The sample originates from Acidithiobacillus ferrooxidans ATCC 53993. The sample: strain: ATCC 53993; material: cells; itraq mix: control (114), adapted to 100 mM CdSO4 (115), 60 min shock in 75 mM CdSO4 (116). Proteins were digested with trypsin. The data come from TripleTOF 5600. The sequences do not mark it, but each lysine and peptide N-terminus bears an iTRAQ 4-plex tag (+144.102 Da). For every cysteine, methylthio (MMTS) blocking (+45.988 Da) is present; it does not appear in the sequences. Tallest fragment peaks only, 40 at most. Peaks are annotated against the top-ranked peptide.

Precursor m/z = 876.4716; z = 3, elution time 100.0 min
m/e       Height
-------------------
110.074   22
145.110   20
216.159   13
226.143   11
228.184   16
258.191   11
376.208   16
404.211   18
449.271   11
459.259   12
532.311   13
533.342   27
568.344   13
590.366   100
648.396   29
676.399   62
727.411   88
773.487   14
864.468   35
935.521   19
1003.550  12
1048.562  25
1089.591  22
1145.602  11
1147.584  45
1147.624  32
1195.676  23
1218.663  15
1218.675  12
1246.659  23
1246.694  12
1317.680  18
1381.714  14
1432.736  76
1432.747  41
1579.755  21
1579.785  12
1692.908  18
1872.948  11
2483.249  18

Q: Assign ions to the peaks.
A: 533.342: y3, 590.366: y4, 727.411: y5, 864.468: y6, 935.521: y7, 1195.676: y9, 1381.714: y11, 404.211: b3, 676.399: b4, 1147.584: b9, 1246.659: b10, 1432.736: b12, 1579.785: b13, 1692.908: b14, 459.259: y7-H2O 2+, 376.208: a3, 1218.675: a10, 110.074: imm. H, 145.110: whole tag

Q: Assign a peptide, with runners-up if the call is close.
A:
1. AGMKPTSEGVADFLAHHGKEL	99%

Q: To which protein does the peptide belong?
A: Thioredoxin peroxidase (DN052_02080, A0A2W1KHJ0), residues 180 to 200 (shared; other genes: 1).